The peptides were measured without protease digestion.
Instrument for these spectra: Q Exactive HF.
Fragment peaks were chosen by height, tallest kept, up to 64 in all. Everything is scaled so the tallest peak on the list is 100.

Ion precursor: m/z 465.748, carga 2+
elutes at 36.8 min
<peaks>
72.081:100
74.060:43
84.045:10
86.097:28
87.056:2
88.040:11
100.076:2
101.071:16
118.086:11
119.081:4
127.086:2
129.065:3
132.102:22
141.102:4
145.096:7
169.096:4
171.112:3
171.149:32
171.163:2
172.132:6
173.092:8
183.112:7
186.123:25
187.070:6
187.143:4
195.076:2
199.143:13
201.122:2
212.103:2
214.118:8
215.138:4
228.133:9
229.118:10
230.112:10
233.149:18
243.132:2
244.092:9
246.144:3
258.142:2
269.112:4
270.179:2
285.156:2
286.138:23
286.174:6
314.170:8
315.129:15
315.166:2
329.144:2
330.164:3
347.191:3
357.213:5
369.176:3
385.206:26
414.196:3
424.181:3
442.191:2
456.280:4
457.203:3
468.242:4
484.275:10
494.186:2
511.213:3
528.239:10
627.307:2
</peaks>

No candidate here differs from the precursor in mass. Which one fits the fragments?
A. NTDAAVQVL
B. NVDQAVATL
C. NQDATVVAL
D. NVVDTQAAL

The peptide is NVDQAVATL (B). The counts of b and y ions that match are 1 for A, 7 for B, 1 for C and 2 for D.

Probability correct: 99%
Marked peaks:
ion	m/z
y1 +L	132.102
y2 +T	233.149
b2 +NV	214.118
b3 +D	329.144
b4 +Q	457.203
b5 +A	528.239
b6 +V	627.307
y2-H2O	215.138
y3-H2O	286.174
y5-H2O	456.280
b5-NH3	511.213
a1	87.056
a2	186.123
DQA internal	315.129
VDQA internal	414.196
immonium V	72.081
immonium T	74.060
immonium Q-NH3	84.045
immonium L/I	86.097
immonium D	88.040
immonium Q	101.071